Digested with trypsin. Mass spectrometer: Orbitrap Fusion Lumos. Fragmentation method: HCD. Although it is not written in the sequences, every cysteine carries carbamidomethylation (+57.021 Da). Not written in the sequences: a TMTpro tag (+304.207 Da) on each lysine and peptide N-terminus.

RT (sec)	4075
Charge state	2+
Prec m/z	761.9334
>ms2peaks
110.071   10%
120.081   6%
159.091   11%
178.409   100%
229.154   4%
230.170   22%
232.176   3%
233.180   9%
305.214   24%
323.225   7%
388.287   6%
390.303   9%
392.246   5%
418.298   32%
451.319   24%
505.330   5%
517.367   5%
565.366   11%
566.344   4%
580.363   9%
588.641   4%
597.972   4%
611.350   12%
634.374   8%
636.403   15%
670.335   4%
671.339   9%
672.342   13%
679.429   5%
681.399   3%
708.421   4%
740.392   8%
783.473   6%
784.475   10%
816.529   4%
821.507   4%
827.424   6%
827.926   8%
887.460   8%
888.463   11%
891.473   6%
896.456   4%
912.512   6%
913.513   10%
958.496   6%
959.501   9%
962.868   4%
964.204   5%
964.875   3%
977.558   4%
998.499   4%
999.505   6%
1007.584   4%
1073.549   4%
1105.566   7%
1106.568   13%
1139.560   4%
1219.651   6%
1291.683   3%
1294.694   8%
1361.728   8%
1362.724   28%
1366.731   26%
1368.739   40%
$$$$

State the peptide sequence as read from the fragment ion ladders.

At charge 2+, a precursor m/z of 761.9334 gives a neutral mass of 1521.852 Da.

y ladder from the C-terminus, baseline water + proton = 19.018:
y1 451.319: +432.301 = K(+304.21)
y2 611.350: +160.031 = C(+57.02)
y3 740.392: +129.042 = E
y4 887.460: +147.068 = F
y5 958.496: +71.036 = A
y6 1105.566: +147.070 = F
Step from the final y ion to the whole peptide (MH+): 417.29 = L/I with the terminal +304.21

We read the b series from the N-terminus, starting from a proton (1.007):
b1 418.298: +417.291 = L/I with the terminal +304.21
b2 565.366: +147.068 = F
b3 636.403: +71.037 = A
b4 783.473: +147.070 = F
b5 912.512: +129.039 = E
Final b -> MH+ less water: 592.34 = perhaps C(+57.02) + K(+304.21) (order unknown)

We match the spectrum to LFAFECK, calculated mass 1521.851 Da. Note that the steps do not separate L from I.

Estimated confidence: very strong
What each peak is: F immonium 120.081, whole tag 305.214, a1 390.303, b1 418.298, y1 451.319, b2 565.366, y2 611.350, b3 636.403, y3 740.392, b4 783.473, y4 887.460, b5 912.512, y5 958.496, y6 1105.566